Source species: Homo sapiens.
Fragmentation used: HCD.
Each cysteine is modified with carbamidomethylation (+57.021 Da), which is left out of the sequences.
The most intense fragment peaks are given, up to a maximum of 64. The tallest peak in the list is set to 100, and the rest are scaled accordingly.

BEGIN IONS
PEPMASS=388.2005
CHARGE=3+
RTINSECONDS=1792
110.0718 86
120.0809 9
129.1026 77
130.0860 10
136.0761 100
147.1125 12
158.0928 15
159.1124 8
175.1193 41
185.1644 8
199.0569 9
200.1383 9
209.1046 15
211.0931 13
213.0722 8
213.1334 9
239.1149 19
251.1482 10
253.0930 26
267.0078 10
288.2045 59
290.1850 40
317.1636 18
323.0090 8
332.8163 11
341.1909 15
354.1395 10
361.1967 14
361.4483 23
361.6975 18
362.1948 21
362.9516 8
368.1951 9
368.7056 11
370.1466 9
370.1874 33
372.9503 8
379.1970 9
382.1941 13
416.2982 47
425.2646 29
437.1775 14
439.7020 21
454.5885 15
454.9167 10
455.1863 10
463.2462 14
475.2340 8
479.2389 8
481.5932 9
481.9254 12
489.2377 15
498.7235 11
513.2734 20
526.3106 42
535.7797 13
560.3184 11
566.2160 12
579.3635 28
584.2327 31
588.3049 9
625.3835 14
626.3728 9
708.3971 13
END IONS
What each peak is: {"175.12": "y1", "288.20": "y2", "416.30": "y3", "579.36": "y4", "290.19": "y4++", "708.40": "y5", "513.27": "y8++", "253.09": "b2", "354.14": "b3", "455.19": "b4", "584.23": "b5", "158.09": "y1-NH3", "200.14": "y3-NH3++", "437.18": "b4-H2O", "566.22": "b5-H2O", "382.19": "prec-H2O+++", "110.07": "Imm-H", "136.08": "Imm-Y"}
Putative peptide: HDTTEYKLR [99%]
PTMs: none | Elemental formula: C50H79N15O17 | Calculated monoisotopic mass: 1161.5778 Da | Precursor error: +1.6 ppm | Intensity explained: 46% | From protein: Tyrosine-protein phosphatase non-receptor type 6 (PTPN6, P29350) | Location: 385-393 | Taxon: Homo sapiens | Neutral mass: 1161.580 Da